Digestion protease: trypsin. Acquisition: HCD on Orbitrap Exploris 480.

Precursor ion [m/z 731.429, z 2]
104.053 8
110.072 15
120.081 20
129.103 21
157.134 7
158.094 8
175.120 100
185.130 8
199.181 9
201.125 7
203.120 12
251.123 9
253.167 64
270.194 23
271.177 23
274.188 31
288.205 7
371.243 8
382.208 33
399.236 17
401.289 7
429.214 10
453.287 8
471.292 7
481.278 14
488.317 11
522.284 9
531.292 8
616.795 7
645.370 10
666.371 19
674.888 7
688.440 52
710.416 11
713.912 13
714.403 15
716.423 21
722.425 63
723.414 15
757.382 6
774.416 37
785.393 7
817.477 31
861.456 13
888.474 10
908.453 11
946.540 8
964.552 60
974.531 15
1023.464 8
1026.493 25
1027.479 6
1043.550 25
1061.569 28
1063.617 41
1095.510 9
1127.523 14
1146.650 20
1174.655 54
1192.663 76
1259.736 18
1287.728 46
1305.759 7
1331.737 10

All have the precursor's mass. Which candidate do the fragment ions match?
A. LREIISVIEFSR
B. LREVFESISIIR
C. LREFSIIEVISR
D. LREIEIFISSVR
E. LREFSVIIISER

B - LREVFESISIIR.

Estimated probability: 0.99
Fragment assignments:
mz,ion
175.120,y1
1192.663,y10
253.167,b2-NH3
722.425,precursor-H2O²⁺
964.552,y8
1174.655,b10
688.440,y6
1287.728,b11
1063.617,y9
774.416,b6
382.208,b3-NH3
817.477,y7
1061.569,b9
1043.550,b9-H2O
271.177,y2-NH3
270.194,b2
120.081,imm F
666.371,y11-NH3²⁺
1259.736,a11
399.236,b3
974.531,b8
481.278,b4-NH3
861.456,b7
488.317,y4
1331.737,y11-NH3
645.370,b5
522.284,b9-H2O²⁺
158.094,y1-NH3
531.292,b9²⁺
946.540,y8-H2O
371.243,a3
674.888,y11²⁺
471.292,y4-NH3
201.125,int SI
401.289,y3
288.205,y2
757.382,b6-NH3